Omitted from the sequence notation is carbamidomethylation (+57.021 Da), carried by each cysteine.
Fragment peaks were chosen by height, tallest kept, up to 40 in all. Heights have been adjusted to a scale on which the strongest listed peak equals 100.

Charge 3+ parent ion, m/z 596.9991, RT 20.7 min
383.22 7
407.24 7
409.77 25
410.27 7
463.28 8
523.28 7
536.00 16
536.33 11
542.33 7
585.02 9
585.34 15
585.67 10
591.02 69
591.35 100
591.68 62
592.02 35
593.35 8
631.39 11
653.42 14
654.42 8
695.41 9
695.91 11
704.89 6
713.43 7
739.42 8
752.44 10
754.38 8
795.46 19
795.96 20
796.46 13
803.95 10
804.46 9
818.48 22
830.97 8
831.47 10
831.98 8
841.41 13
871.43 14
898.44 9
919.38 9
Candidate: QASIEKGGSLPKVEAKF
Confidence: strong
Formula: C80H133N21O25
Monoisotopic mass: 1787.9781 Da
Share of listed intensity explained: 31%
Observed mass: 1787.975 Da
Peptide ends: one end was not made by the enzyme
Residues the ladder does not order: S3-I4, E5-L10, P11-K12, V13-F17
Peak identities: b4-17 = 383.22 | y7(2+) = 409.77 | parent-18(3+) = 591.35 | y5 = 593.35 | y13(2+) = 695.41 | b15-18(2+) = 739.42 | y15(2+) = 795.46 | y7 = 818.48 | y16(2+) = 830.97

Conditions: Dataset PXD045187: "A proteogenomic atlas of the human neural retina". The sample is from Homo sapiens. Sample details: material: neural retina; clinical group: healthy (no visual impairment). Peptides were generated by digestion with chymotrypsin. Measured on timsTOF Pro 2. Low-resolution MS/MS; allow 0.5 m/z on fragment masses.